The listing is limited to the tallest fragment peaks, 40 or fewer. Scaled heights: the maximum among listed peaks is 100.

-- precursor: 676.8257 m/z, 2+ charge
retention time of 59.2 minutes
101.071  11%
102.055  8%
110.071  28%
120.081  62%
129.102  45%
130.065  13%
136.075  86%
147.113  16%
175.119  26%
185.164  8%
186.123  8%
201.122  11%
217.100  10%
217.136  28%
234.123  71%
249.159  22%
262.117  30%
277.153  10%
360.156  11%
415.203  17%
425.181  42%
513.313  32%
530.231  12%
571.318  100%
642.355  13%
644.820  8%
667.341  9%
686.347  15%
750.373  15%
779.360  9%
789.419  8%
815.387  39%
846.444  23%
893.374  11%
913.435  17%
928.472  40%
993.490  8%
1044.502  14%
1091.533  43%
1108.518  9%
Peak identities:
| m/z | ion |
|---|---|
| 175.119 | y1 |
| 571.318 | y5 |
| 686.347 | y6 |
| 815.387 | y7 |
| 928.472 | y8 |
| 1091.533 | y9 |
| 262.117 | b2 |
| 425.181 | b3 |
| 234.123 | a2 |
| 249.159 | internal YI-28 |
| 277.153 | internal YI |
| 102.055 | imm E |
| 120.081 | imm F |
| 136.075 | imm Y |
Interpretation: NFYIEDPEVAR
Match probability: 99%
Molecular formula: C61H89N15O20
Monoisotopic mass: 1351.6408 Da
Explained intensity: 60%
Source protein: RNA helicase (A0A7M7H7Y5)
Location: 205-215
Protein's organism: Nasonia vitripennis
Neutral mass: 1351.637 Da
Order not fixed by the main ion series: N1-F2, P7-A10

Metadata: The specimen is from Nasonia vitripennis. For digestion, trypsin was used. For these measurements the instrument was Q Exactive HF.